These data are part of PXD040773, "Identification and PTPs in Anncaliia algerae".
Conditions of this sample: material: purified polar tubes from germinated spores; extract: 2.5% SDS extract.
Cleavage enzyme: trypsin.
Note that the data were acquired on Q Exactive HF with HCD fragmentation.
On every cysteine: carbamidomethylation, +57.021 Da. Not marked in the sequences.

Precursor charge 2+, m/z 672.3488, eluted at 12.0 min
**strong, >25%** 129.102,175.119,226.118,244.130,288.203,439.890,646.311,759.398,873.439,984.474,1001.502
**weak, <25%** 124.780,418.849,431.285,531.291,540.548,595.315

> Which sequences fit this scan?
VDKQNLDNEIR
Certainty: 0.99
Lower-ranked matches: none close

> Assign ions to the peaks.
175.119: y(1) | 244.130: internal-DK | 288.203: y(2) | 531.291: y(4) | 646.311: y(5) | 759.398: y(6) | 873.439: y(7) | 984.474: y(8)-NH3 | 1001.502: y(8)

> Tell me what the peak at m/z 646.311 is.
Peak at m/z 646.311, assigned y(5): the last 5 residues (DNEIR), charge 1+.